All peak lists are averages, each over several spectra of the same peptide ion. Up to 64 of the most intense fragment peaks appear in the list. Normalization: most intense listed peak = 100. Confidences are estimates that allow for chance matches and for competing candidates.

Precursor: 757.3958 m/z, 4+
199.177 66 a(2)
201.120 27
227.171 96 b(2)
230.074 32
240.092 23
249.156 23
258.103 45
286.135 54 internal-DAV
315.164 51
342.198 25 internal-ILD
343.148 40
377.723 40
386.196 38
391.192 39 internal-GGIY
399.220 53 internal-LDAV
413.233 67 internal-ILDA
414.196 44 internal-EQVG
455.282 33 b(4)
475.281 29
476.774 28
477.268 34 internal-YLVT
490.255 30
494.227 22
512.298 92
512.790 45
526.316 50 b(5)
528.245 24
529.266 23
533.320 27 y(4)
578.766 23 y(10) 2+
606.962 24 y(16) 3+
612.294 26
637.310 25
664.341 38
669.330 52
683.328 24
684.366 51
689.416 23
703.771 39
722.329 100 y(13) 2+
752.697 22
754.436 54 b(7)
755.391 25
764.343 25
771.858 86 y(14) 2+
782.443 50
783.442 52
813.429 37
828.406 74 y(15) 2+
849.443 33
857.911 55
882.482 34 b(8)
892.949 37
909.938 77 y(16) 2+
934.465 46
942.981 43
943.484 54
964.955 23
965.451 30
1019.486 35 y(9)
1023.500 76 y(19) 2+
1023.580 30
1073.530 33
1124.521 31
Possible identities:
#1 IILDAVEQVGGIYLVTADHGNAEDMVKR	fairly confident
PTMs: none | Elemental formula: C132H216N36O43S | Explained intensity: 44% | Bond coverage: 13 of 27 | Protein match: 2,3-bisphosphoglycerate-independent phosphoglycerate mutase (P30792) | Residues: 454-481 | Organism: Zea mays | Residues the ladder does not order: L3-D4, V6-E7, G10-I12, T16-D18, G20-D24, M25-R28

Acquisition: organism=Zea mays. Method used for fragmentation: CID.